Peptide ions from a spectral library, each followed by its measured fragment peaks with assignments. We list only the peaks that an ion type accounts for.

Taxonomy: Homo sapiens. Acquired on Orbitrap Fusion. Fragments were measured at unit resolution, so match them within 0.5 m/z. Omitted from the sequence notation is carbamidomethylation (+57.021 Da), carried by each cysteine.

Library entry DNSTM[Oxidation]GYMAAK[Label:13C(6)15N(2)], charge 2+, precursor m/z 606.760
(136.06) 0.362 <immonium Y>
(137.10) 1.000 <y1-H2O>
(155.06) 0.473 <y1>
(212.10) 0.248 <b2-H2O>
(213.01) 0.388 <b2-NH3>
(226.10) 0.328 <y2>
(230.08) 0.530 <b2>
(297.15) 0.345 <y3>
(299.08) 0.204 <b3-H2O>
(300.10) 0.241 <b3-NH3>
(401.18) 0.173 <b4-NH3>
(411.18) 0.189 <y4-NH3>
(428.16) 0.189 <y4>
(648.37) 0.325 <y6>
(795.35) 0.382 <y7>
(987.44) 0.193 <b9>
Confidence: fairly high, 90%
Lower-ranked matches: DNSTMGYM[Oxidation]AAK[Label:13C(6)15N(2)] [very low, 5%]

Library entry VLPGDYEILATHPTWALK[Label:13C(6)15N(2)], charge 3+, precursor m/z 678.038
(158.98) 0.192 <immonium W>
(185.14) 1.000 <a2>
(213.12) 0.327 <b2>
(268.06) 0.264 <y2>
(607.44) 0.429 <y16(3+)>
(723.42) 0.817 <y6>
(724.37) 0.234 <y6 M+1>
(756.38) 0.255 <b7-H2O>
(859.46) 0.240 <a8>
(860.51) 0.276 <y7>
(861.60) 0.173 <y7 M+1>
(883.13) 0.267 <b16(2+)>
(961.48) 0.288 <y8>
(1032.56) 0.447 <y9>
(1033.47) 0.178 <y9 M+1>
(1071.47) 0.208 <b10>
(1145.62) 0.349 <y10>
(1146.56) 0.211 <y10 M+1>
Confidence: high, 99%

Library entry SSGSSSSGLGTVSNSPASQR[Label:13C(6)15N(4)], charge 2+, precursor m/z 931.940
(175.12) 0.103 <b2>
(185.09) 0.178 <y1>
(214.08) 0.103 <b3-H2O>
(301.02) 0.115 <b4-H2O>
(388.17) 0.172 <b5-H2O>
(400.19) 0.174 <y3>
(568.32) 0.341 <y5>
(655.28) 0.142 <y6>
(729.32) 0.099 <y15(2+)>
(750.33) 0.131 <b9>
(769.32) 0.133 <y7>
(856.37) 0.831 <y8>
(857.43) 0.236 <y8 M+1>
(890.42) 0.104 <b11-H2O>
(955.41) 0.230 <y9>
(956.44) 0.119 <y9 M+1>
(1056.48) 0.253 <y10>
(1057.39) 0.103 <y10 M+1>
(1096.49) 0.155 <y11-NH3>
(1113.49) 1.000 <y11>
(1114.48) 0.407 <y11 M+1>
(1226.51) 0.187 <y12>
(1227.67) 0.119 <y12 M+1>
(1283.71) 0.376 <y13>
(1284.68) 0.220 <y13 M+1>
(1370.58) 0.247 <y14>
(1371.59) 0.145 <y14 M+1>
(1457.67) 0.217 <y15>
(1544.60) 0.103 <y16>
Confidence: high, 99%

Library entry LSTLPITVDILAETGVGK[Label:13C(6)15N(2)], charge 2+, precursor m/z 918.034
(155.11) 0.178 <y1>
(173.04) 0.134 <a2>
(183.10) 0.388 <b2-H2O>
(201.04) 0.151 <b2>
(212.17) 0.194 <y2>
(284.06) 1.000 <b3-H2O>
(294.12) 0.144 <y3-NH3>
(302.16) 0.202 <b3>
(351.22) 0.162 <y4-NH3>
(397.14) 0.157 <b4-H2O>
(469.30) 0.153 <y5>
(484.25) 0.108 <a5>
(598.35) 0.149 <y6>
(669.36) 0.197 <y7>
(782.46) 0.252 <y8>
(783.40) 0.147 <y8 M+1>
(895.46) 0.115 <y9>
(1010.51) 0.281 <y10>
(1011.60) 0.191 <y10 M+1>
(1053.48) 0.102 <b10>
(1109.60) 0.190 <y11>
(1110.54) 0.110 <y11 M+1>
(1210.61) 0.317 <y12>
(1211.65) 0.296 <y12 M+1>
(1420.70) 0.654 <y14>
(1421.69) 0.647 <y14 M+1>
Confidence: high, 99%

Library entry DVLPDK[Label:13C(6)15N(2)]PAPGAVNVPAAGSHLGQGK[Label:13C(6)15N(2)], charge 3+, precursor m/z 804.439
(187.08) 0.245 <a2>
(215.05) 0.371 <b2>
(328.18) 0.120 <b3>
(397.19) 0.088 <y4>
(431.94) 0.073 <y9(2+)>
(510.31) 0.098 <y5>
(515.94) 0.403 <y11(2+)>
(535.31) 0.123 <b11(2+)>
(691.32) 0.076 <b14(2+)>
(775.40) 0.087 <b16(2+) or y17-H2O(2+)>
(791.44) 0.119 <y8>
(844.46) 0.101 <b8>
(862.48) 0.158 <y9>
(863.40) 0.071 <y9 M+1>
(933.46) 0.120 <y10>
(934.50) 0.062 <y10 M+1>
(1012.45) 0.086 <y11-H2O>
(1030.49) 1.000 <y11>
(1031.49) 0.515 <y11 M+1>
(1042.76) 0.122 <y22(2+)>
(1069.54) 0.171 <b11>
(1070.50) 0.068 <b11 M+1>
(1168.60) 0.095 <b12>
(1282.67) 0.125 <b13>
(1283.62) 0.081 <b13 M+1>
Confidence: high, 99%

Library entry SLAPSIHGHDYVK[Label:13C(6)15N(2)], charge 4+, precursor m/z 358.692
(136.06) 0.248 <immonium Y>
(137.10) 0.425 <y1-H2O>
(155.10) 0.251 <y1>
(173.14) 1.000 <a2>
(185.09) 0.214 <b4(2+)>
(201.09) 0.100 <b2>
(363.83) 0.035 <y6(2+)>
(417.20) 0.066 <y3>
(432.28) 0.144 <y7(2+)>
(532.26) 0.104 <y4>
(726.37) 0.130 <y6>
(727.36) 0.052 <y6 M+1>
(863.35) 0.071 <y7>
Confidence: high, 99%